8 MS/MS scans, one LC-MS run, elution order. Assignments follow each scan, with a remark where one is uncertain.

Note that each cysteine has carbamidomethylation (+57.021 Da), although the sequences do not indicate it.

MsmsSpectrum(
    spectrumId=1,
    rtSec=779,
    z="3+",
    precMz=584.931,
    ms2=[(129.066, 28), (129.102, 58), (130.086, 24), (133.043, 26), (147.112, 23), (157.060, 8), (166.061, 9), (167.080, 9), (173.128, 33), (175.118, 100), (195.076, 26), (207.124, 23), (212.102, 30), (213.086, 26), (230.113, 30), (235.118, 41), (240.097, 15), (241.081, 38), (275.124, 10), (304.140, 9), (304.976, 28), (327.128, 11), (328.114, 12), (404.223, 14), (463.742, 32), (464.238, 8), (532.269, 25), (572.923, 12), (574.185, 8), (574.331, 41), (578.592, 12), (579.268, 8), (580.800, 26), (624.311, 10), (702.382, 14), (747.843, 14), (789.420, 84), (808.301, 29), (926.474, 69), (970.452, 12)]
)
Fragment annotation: 175.118 y1 | 404.223 y3 | 574.331 y5 | 702.382 y6 | 789.420 y7 | 926.474 y8 | 463.742 y8(2+) | 532.269 y9(2+) | 580.800 y10(2+) | 624.311 y11(2+) | 747.843 y13(2+) | 240.097 b2-18 | 241.081 b2-17 | 327.128 b3-18 | 328.114 b3-17 | 574.185 b5-18 | 808.301 b7-18 | 230.113 a2 | 578.592 p-18(3+) | 207.124 internal-PH-28 | 235.118 internal-PH | 275.124 internal-HH | 133.043 immonium C(cam)
Rank 1: QESCSPHHSQGLTQR selected as M+1
How sure: 99%
Bonds covered: 10 of 14 | Species: Mus musculus | Measured neutral mass: 1751.771 Da (M+1 peak)

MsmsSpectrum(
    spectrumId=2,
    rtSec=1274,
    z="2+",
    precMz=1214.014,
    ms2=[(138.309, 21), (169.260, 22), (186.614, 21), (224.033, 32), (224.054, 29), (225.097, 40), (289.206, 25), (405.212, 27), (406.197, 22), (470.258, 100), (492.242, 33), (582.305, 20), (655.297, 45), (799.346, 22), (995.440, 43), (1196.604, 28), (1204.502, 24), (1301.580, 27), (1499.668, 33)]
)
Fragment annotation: 405.212 y4 | 492.242 y5 | 655.297 y6 | 995.440 y9 | 225.097 b2 | 1204.502 p-17(2+)
Rank 1: HSGFSTSDHSTANTPQDYSGNSK selected as M+2
How sure: 60%
Measured neutral mass: 2426.013 Da (M+2 peak)

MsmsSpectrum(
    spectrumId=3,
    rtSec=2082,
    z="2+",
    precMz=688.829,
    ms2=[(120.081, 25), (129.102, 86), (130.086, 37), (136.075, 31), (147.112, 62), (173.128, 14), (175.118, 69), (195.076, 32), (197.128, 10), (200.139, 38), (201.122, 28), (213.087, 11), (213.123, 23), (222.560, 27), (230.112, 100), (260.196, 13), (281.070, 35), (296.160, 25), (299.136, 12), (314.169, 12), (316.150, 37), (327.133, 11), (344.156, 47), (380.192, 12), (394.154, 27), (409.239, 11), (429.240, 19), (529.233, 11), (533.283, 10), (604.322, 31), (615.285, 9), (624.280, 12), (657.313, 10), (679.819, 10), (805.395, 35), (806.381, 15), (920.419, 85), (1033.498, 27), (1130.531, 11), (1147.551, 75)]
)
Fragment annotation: 175.118 y1 | 533.283 y4 | 604.322 y5 | 805.395 y7 | 920.419 y8 | 1033.498 y9 | 1147.551 y10 | 230.112 b2 | 344.156 b3 | 1130.531 y10-17 | 213.087 b2-17 | 327.133 b3-17 | 679.819 p-18(2+) | 316.150 internal-IN(deam)S
Rank 1: TQNIN(deam)SNANMLR
How sure: 55%
Lower-ranked matches: TQNINSN(deam)ANMLR [40%]
Positional isomers that this scan does not fully resolve.
Species: Mus musculus | Measured neutral mass: 1375.643 Da

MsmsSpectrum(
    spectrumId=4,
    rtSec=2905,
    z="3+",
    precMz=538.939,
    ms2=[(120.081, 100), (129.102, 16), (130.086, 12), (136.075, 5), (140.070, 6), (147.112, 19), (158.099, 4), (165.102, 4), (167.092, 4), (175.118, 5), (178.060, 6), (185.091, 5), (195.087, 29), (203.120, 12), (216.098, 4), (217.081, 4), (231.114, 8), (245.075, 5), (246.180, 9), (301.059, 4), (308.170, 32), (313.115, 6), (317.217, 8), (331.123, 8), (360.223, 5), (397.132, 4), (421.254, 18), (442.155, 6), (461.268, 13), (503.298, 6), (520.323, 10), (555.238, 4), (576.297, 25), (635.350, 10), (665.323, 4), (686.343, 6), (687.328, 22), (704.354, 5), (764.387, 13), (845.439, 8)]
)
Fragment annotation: 147.112 y1 | 246.180 y2 | 360.223 y3 | 461.268 y4 | 576.297 y5 | 704.354 y6 | 195.087 b2 | 308.170 b3 | 421.254 b4 | 520.323 b5 | 635.350 b6 | 764.387 b7 | 129.102 y1-18 | 130.086 y1-17 | 686.343 y6-18 | 687.328 y6-17 | 167.092 a2 | 216.098 internal-TN | 217.081 internal-N(deam)T | 245.075 internal-DE | 313.115 internal-N(deam)TN-18 | 331.123 internal-N(deam)TN | 120.081 immonium F
Rank 1: GHILVDEFQN(deam)TNVK
How sure: 98%
Bonds covered: 12 of 13 | Species: Mus musculus | Measured neutral mass: 1613.795 Da

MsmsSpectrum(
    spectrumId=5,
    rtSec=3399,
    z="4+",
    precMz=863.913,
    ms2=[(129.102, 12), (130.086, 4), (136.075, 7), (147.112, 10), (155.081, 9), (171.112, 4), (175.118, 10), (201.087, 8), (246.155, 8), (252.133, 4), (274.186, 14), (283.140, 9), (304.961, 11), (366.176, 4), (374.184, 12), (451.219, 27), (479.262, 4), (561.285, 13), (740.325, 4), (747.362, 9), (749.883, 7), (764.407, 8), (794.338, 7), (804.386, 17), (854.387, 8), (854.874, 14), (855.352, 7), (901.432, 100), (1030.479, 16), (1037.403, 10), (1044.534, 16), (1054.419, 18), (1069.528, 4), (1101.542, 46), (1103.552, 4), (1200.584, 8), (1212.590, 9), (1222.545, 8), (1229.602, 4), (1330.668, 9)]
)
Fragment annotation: 175.118 y1 | 246.155 y2 | 747.362 y7 | 374.184 y7(2+) | 804.386 y8 | 901.432 y9 | 451.219 y9(2+) | 1030.479 y10 | 1200.584 y12 | 794.338 b8 | 1054.419 b10 | 1037.403 b10-17 | 155.081 internal-PG | 171.112 internal-VA | 201.087 internal-AE | 252.133 internal-PGP
Rank 1: QGHPSTGEMEP(ox)ATGVQLAGSGELVAEPGPSSTEAR selected as M+2
How sure: 55%
Lower-ranked matches: QGHPSTGEM(ox)EPATGVQLAGSGELVAEPGPSSTEAR selected as M+2 [35%]
Positional isomers that this scan does not fully resolve.
Species: Mus musculus | Measured neutral mass: 3451.623 Da (M+2 peak)

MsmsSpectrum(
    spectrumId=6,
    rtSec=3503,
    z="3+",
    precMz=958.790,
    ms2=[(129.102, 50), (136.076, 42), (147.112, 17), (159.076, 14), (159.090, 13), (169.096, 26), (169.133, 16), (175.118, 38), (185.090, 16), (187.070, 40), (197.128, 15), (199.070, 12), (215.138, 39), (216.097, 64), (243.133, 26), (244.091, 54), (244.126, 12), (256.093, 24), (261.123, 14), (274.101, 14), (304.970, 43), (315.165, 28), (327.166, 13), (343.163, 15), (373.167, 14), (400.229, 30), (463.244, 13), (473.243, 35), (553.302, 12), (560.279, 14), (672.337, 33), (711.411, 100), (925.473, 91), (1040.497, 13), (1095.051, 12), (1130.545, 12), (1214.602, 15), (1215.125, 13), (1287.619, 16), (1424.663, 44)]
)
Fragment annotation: 175.118 y1 | 473.243 y4 | 672.337 y6 | 925.473 y9 | 463.244 y9(2+) | 1040.497 y10 | 243.133 b2 | 215.138 a2
Rank 1: ELLTSDSPPHNDIMSPVDPGVAQPNSR selected as M+1
How sure: 55%
Measured neutral mass: 2873.348 Da (M+1 peak)

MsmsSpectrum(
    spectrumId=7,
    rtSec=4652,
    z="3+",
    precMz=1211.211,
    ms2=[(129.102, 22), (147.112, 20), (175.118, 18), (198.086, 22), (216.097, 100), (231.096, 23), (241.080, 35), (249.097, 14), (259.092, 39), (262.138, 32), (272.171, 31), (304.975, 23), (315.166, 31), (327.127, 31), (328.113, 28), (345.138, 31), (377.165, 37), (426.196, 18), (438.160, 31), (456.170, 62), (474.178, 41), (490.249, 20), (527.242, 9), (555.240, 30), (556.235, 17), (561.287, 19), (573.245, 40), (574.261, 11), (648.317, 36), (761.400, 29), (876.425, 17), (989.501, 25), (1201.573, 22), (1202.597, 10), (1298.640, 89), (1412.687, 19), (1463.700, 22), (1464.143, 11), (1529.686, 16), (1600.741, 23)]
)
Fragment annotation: 147.112 y1 | 262.138 y2 | 377.165 y3 | 490.249 y4 | 561.287 y5 | 648.317 y6 | 761.400 y7 | 876.425 y8 | 989.501 y9 | 1298.640 y12 | 1412.687 y13 | 1600.741 y15 | 1529.686 y29(2+) | 259.092 b2 | 474.178 b4 | 573.245 b5 | 129.102 y1-18 | 241.080 b2-18 | 328.113 b3-18 | 456.170 b4-18 | 555.240 b5-18 | 231.096 a2 | 198.086 internal-SQ-18 | 216.097 internal-SQ | 315.166 internal-SQV | 327.127 internal-ESQ-18 | 345.138 internal-ESQ
Rank 1: EESQVMGTGN(deam)LQSTMLEGHGMNPPDLDLSAIDDK selected as M+1
How sure: 65%
Lower-ranked matches: EESQVMGTGNLQ(deam)STMLEGHGMNPPDLDLSAIDDK selected as M+1 [15%]; EESQVMGTGNLQSTMLEGHGMNPPDLDLSAIDDK selected as M+2 [10%]
Deamidation and a 13C precursor both add about 1 Da.
Species: Mus musculus | Measured neutral mass: 3630.611 Da (M+1 peak)

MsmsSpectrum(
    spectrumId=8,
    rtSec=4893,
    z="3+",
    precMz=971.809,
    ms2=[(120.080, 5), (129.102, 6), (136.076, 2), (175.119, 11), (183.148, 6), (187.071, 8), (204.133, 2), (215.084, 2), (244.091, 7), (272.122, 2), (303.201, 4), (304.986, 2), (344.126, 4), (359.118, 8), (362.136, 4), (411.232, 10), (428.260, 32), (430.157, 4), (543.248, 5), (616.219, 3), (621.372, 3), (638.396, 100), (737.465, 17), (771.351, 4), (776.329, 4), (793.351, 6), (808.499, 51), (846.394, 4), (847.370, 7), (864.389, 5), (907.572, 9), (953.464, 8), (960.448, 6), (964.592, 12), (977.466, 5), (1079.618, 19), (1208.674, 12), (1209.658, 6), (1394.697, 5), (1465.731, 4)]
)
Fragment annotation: 175.119 y1 | 428.260 y4 | 638.396 y6 | 737.465 y7 | 808.499 y8 | 907.572 y9 | 964.592 y10 | 1079.618 y11 | 362.136 b3 | 793.351 b7 | 864.389 b8 | 977.466 b9 | 411.232 y4-17 | 621.372 y6-17 | 215.084 b2-18 | 344.126 b3-18 | 776.329 b7-17 | 847.370 b8-17 | 960.448 b9-17 | 187.071 internal-DA | 244.091 internal-DQ | 272.122 internal-N(deam)GV | 359.118 internal-DQD | 430.157 internal-DQDA | 120.080 immonium F
Rank 1: MTEFGNLALIDQDAGEEN(deam)GVAVPLPGVR
How sure: 90%
Bonds covered: 12 of 27 | Species: Mus musculus | Measured neutral mass: 2912.405 Da

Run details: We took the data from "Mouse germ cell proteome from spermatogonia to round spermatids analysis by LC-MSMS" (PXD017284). Species sampled: Mus musculus. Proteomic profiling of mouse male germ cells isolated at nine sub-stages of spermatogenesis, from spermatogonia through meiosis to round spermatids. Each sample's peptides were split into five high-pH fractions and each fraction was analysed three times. Sample details: material: male germ cells; fraction: fraction 1. Protein digestion was performed with trypsin. Instrument = Q Exactive HF; fragmentation = HCD.